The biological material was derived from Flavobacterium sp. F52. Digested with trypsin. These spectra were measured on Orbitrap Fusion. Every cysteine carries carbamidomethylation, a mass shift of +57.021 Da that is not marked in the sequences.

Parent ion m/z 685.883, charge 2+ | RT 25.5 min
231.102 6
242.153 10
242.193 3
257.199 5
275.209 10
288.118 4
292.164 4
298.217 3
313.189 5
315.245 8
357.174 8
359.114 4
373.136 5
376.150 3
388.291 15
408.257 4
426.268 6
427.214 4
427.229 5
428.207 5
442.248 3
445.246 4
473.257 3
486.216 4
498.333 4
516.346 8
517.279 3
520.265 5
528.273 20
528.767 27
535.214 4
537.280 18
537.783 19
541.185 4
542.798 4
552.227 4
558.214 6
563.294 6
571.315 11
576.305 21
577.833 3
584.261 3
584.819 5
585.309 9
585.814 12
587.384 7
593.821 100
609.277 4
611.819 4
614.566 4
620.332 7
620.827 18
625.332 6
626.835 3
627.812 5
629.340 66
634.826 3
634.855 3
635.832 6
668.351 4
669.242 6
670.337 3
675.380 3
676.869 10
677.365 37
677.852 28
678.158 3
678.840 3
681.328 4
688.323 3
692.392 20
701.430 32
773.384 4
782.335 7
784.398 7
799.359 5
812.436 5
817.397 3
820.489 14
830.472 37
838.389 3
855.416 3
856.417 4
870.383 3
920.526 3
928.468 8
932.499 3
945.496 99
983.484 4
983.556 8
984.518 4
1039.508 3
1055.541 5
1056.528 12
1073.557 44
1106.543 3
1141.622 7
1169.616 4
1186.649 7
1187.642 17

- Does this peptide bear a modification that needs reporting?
  Modifications to report: none.

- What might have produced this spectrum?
  LALQDENAQLKK [0.99]

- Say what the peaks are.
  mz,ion
257.199,y2-H2O
275.209,y2
298.217,b3
357.174,internal LQD
373.136,internal QDE
388.291,y3
408.257,b4-H2O
426.268,b4
427.229,internal NAQL
473.257,y8 2+
486.216,internal LQDE
516.346,y4
528.273,y9-H2O 2+
528.767,y9-NH3 2+
537.280,y9 2+
537.783,y9 2+ iso1
584.819,y10-H2O 2+
585.309,y10-NH3 2+
585.814,y10-NH3 2+ iso1
587.384,y5
593.821,y10 2+
620.332,y11-H2O 2+
620.827,y11-NH3 2+
629.340,y11 2+
670.337,b6
676.869,precursor-H2O 2+
677.365,precursor-NH3 2+
701.430,y6
784.398,b7
830.472,y7
838.389,b8-NH3
855.416,b8
928.468,y8-NH3
945.496,y8
983.484,b9
1055.541,y9-H2O
1056.528,y9-NH3
1073.557,y9
1169.616,y10-NH3
1186.649,y10

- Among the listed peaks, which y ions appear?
  y2, y3, y4, y5, y6, y7, y8, y9, y10 and y11.

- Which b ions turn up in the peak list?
  b3, b4, b6, b7, b8 and b9.

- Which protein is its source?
  Alanine--tRNA ligase (alaS, A0A444W134, Flavobacterium anhuiense), residues 739 to 750.

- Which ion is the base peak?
  m/z 593.821 represents y10 2+, namely the last 10 residues (LQDENAQLKK), charge 2+.